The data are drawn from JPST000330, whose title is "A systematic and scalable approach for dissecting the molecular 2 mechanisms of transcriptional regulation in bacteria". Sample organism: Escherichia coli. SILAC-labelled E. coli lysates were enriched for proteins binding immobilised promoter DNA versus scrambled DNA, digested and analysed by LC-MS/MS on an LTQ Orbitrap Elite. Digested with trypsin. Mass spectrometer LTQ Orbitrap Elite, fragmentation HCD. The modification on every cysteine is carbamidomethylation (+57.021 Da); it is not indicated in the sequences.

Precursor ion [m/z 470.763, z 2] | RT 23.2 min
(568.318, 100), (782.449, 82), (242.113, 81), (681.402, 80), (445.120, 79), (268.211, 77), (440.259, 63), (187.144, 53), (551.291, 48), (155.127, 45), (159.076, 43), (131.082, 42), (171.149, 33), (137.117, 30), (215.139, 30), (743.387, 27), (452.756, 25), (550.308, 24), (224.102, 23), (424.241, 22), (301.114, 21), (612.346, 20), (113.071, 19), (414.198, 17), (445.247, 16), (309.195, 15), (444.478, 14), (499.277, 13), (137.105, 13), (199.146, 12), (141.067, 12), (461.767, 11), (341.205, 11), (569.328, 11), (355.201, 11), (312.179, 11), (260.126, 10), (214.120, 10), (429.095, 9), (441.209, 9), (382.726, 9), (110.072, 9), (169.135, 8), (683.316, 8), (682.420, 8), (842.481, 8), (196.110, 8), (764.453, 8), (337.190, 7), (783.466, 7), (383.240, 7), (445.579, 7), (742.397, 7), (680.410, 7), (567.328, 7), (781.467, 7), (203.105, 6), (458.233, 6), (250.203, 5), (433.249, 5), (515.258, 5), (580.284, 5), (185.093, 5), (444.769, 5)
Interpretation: GTTLQGDLK[Label:13C(6)15N(2)]
Estimated confidence: very high, 99%
Other candidates: none
Molecular formula: C33[13C]6H69N9[15N]2O15 | Calculated mass: 939.5117 Da | Intensity explained: 64% | Source protein: Superoxide dismutase [Mn] (sodA, P66828) | Measured neutral mass: 939.511 Da | Residues the ladder does not order: G1-T2
Ions assigned:
131.082 → a2
137.117 → y1-H2O
141.067 → b2-H2O
155.127 → y1
159.076 → b2
185.093 → int. TT-H2O
187.144 → int. TL-CO
203.105 → int. TT
215.139 → int. TL
242.113 → b3-H2O
250.203 → y2-H2O
260.126 → b3
268.211 → y2
301.114 → int. QGD
341.205 → y6++
355.201 → b4-H2O
382.726 → y7-H2O++
383.240 → y3
414.198 → int. LQGD
433.249 → y8-H2O++
440.259 → y4
550.308 → y5-H2O
551.291 → y5-NH3
568.318 → y5
681.402 → y6
782.449 → y7